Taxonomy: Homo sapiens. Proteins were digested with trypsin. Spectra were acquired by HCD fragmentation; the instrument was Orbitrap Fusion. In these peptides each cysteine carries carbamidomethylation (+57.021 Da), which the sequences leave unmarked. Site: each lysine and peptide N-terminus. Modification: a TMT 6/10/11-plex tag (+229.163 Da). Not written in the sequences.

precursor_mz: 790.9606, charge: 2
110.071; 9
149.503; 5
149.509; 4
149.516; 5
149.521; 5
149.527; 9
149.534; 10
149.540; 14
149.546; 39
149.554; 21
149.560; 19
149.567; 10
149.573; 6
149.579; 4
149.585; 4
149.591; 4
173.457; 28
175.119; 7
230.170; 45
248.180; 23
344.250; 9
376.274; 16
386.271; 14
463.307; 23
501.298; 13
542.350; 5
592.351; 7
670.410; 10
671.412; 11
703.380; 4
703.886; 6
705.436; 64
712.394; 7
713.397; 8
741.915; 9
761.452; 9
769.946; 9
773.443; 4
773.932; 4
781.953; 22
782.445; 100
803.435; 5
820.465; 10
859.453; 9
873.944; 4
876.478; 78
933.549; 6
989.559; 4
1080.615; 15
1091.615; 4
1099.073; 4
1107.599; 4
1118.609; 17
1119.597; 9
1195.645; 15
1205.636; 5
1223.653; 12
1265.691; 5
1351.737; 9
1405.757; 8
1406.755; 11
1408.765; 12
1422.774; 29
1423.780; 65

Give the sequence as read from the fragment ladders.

The neutral mass calculated from the precursor m/z 790.9606 and charge 2+ is 1579.907 Da.

In the y series, reading runs from the C-terminus and begins at water plus a proton (19.018):
y1 376.274: +357.256 = K(+229.16)
y2 463.307: +87.033 = S
y3 592.351: +129.044 = E
y4 705.436: +113.085 = L/I
y5 820.465: +115.029 = D
y6 933.549: +113.084 = L/I
y7 1080.615: +147.066 = F
y8 1195.645: +115.030 = D
What remains between the final y ion and the whole peptide (MH+)? 385.27 = R with the terminal +229.16

Reading the b ions from the N-terminus, with a proton (1.007) as the start:
b1 386.271: +385.264 = R with the terminal +229.16
b2 501.298: +115.027 = D
b4 761.452: +260.154 = a gap, perhaps F + L/I
b5 876.478: +115.026 = D
b6 989.559: +113.081 = L/I
b7 1118.609: +129.050 = E
b8 1205.636: +87.027 = S
Last b ion to whole peptide (MH+, less water): 357.27 = K(+229.16)

Record: peptide RDFIDIESK, matched; mass 1579.898 Da, calculated. The masses do not tell L from I, so that choice is not read from the ladders.

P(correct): 0.99
Interpreted peaks: 376.274: y1; 463.307: y2; 592.351: y3; 705.436: y4; 820.465: y5; 933.549: y6; 1080.615: y7; 1195.645: y8; 386.271: b1; 501.298: b2; 761.452: b4; 876.478: b5; 989.559: b6; 1118.609: b7; 1205.636: b8; 803.435: y5-NH3; 859.453: b5-NH3; 781.953: parent-H2O++; 782.445: parent-NH3++; 230.170: tag ion